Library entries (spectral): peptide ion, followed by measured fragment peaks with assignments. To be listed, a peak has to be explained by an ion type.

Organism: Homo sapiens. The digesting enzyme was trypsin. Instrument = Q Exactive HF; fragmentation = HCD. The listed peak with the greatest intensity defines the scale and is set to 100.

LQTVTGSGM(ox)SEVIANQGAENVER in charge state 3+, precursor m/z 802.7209
175.118 34 y1
186.087 27 internal AN
225.123 10 b2-NH3
242.149 50 b2
243.108 9 internal NQ
257.123 62 internal QGA
304.162 21 y2
325.186 24 b3-H2O
343.197 22 b3
424.255 15 b4-H2O
442.713 14 y8-H2O++
517.271 24 y4
646.311 21 y5
717.349 19 y6
774.371 100 y7
885.406 14 y8-NH3
902.429 29 y8
1016.474 63 y9
1070.482 23 y10-NH3
1087.510 77 y10
1107.488 16 b11
1183.567 13 y11-NH3
1188.557 9 b12-H2O
1200.593 43 y11
1206.560 16 b12
1299.661 14 y12
Estimated confidence: 99%

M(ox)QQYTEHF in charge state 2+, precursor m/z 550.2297
120.081 100 immonium F
136.075 71 immonium Y
166.086 17 y1
259.073 17 b2-NH3
276.100 45 b2
285.133 15 y2-H2O
303.144 97 y2
368.156 39 internal TEH
387.133 36 b3-NH3
404.162 17 b3
432.187 28 y3
533.234 33 y4
696.298 63 y5
807.333 35 y6-NH3
824.359 20 y6
935.392 36 y7-NH3
Estimated confidence: 99%